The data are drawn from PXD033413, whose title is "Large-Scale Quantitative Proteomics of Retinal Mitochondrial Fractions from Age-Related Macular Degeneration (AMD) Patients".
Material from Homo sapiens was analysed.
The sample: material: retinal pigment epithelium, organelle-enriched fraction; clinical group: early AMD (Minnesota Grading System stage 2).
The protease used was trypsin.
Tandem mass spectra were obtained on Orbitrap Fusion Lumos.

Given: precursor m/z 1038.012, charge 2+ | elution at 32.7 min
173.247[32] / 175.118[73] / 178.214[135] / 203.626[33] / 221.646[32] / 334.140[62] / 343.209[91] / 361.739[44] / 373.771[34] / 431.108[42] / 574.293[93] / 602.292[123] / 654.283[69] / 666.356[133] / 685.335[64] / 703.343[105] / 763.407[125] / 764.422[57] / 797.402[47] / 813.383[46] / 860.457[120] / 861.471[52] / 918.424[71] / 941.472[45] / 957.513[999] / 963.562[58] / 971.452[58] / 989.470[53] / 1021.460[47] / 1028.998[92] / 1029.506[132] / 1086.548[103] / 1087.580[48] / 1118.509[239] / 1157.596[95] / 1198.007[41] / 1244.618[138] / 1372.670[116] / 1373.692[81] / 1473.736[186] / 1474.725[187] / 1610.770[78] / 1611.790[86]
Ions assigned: 175.12 = y1 | 334.14 = b3-H2O | 343.21 = y3 | 574.29 = a5 | 602.29 = b5 | 666.36 = y6 | 685.34 = b6-H2O | 703.34 = b6 | 763.41 = y7 | 797.40 = y15-NH3++ | 813.38 = b7-H2O | 860.46 = y8 | 918.42 = b8 | 957.51 = y9 | 971.45 = b9-H2O | 989.47 = b9 | 1029.00 = precursor-H2O++ | 1029.51 = precursor-NH3++ | 1086.55 = y10 | 1118.51 = b10 | 1157.60 = y11 | 1244.62 = y12 | 1372.67 = y13 | 1473.74 = y14 | 1610.77 = y15
Candidate: YSTLHTQSAEPPPPPEPAR
Confidence: 0.99
Mods: none | Formula: C92H139N25O30 | Intensity explained: 75% | Protein: CD99 antigen-like protein 2 (CD99L2, Q8TCZ2) | Species: Homo sapiens | Observed mass: 2074.009 Da | Order not fixed by the main ion series: Y1-L4, P14-E16, P17-A18